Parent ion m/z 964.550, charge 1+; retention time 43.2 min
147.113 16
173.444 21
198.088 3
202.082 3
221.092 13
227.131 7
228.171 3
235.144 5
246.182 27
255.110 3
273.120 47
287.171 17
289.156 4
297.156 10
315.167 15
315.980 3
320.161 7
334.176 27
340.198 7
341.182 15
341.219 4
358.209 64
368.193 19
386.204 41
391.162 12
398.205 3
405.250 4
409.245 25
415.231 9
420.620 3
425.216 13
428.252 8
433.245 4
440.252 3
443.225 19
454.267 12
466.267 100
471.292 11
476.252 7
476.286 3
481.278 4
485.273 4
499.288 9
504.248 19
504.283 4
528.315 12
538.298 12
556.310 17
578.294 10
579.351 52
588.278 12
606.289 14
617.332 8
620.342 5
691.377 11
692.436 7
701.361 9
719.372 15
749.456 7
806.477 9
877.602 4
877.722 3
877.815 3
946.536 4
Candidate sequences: {"ASGGIIGYVK": "almost certain, 99%"}
Explained intensity: 68%
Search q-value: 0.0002
Neutral mass: 963.543 Da
Order not shown by the fragments: A1-S2
Labelled peaks: 466.267 = y4, 358.209 = a5, 579.351 = y5, 273.120 = b4, 386.204 = b5, 334.176 = internal IGY, 246.182 = y2, 409.245 = y3, 368.193 = b5-H2O, 556.310 = b7, 147.113 = y1, 719.372 = b8, 315.167 = internal SGGI, 221.092 = internal GY, 528.315 = a7, 538.298 = b7-H2O, 471.292 = a6, 691.377 = a8, 499.288 = b6, 806.477 = y8, 701.361 = b8-H2O, 692.436 = y6, 749.456 = y7, 320.161 = internal GYV, 481.278 = b6-H2O, 341.219 = internal GGII, 946.536 = precursor-H2O, 433.245 = internal IGYV, 202.082 = internal SGG, 228.171 = y2-H2O

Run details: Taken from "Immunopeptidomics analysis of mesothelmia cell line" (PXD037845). Sample origin: Homo sapiens. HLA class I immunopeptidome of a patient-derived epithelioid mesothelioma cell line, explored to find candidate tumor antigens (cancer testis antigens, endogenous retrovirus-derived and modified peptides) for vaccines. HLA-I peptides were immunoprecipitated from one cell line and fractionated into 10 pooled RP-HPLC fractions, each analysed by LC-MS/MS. Protease digestion: not performed. The mass spectrometer used for acquisition was Orbitrap Fusion.